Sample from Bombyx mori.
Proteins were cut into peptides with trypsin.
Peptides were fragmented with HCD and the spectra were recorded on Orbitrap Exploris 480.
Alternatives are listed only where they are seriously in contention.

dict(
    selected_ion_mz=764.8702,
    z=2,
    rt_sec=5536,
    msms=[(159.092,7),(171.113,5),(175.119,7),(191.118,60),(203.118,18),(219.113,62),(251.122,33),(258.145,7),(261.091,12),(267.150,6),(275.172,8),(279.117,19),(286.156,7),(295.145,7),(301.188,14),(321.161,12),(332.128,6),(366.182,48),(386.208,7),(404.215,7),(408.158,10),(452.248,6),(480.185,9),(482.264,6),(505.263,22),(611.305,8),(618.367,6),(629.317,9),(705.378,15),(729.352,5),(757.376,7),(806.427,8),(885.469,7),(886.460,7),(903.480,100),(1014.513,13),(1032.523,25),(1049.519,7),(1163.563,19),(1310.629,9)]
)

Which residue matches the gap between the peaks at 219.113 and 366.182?
Observed 147.069, residue mass 147.068, matched to phenylalanine (F).

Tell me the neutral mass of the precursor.
(m/z − 1.00728) × 2 = 1527.726 Da.

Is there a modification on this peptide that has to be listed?
Negative.

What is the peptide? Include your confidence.
AFFMEPTSLTEQK, almost certain, 99%

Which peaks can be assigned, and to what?
275.172 = y2, 404.215 = y3, 505.263 = y4, 705.378 = y6, 806.427 = y7, 903.480 = y8, 452.248 = y8 2+, 1032.523 = y9, 1163.563 = y10, 1310.629 = y11, 729.352 = y12 2+, 219.113 = b2, 366.182 = b3, 258.145 = y2-NH3, 386.208 = y3-H2O, 885.469 = y8-H2O, 886.460 = y8-NH3, 1014.513 = y9-H2O, 191.118 = a2, 251.122 = int(FM-CO), 261.091 = int(ME), 267.150 = int(FF-CO), 279.117 = int(FM), 295.145 = int(FF), 408.158 = int(FME), 629.317 = int(PTSLTE)

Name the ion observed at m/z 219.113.
The signal at m/z 219.113 corresponds to b2, namely the first 2 residues (AF), charge 1+.

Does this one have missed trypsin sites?
No.